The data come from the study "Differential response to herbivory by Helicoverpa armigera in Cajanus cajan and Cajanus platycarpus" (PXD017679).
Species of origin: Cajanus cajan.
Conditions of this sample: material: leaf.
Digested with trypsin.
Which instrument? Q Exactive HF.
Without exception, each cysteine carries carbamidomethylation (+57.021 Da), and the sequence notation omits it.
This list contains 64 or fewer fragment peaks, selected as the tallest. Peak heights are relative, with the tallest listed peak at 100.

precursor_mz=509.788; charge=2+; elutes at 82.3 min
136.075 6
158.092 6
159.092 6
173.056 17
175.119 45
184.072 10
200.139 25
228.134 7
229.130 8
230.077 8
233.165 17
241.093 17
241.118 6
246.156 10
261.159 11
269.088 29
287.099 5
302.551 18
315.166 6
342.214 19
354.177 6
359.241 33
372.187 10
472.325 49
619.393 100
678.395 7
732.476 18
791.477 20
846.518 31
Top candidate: GDGGLFILAR (confidence 0.99)
Molecular formula: C46H75N13O13
Calculated monoisotopic mass: 1017.5607 Da
Intensity explained: 75%
Organism: Cajanus cajan
Order not fixed by the main ion series: G1-D2
Assignments:
m/z 619.393: y5
m/z 472.325: y4
m/z 175.119: y1
m/z 359.241: y3
m/z 846.518: y8
m/z 269.088: b4-H2O
m/z 342.214: y3-NH3
m/z 732.476: y6
m/z 173.056: b2
m/z 233.165: internal-LF-CO
m/z 261.159: internal-LF
m/z 246.156: y2
m/z 229.130: y2-NH3
m/z 230.077: b3
m/z 228.134: internal-GGL
m/z 158.092: y1-NH3
m/z 287.099: b4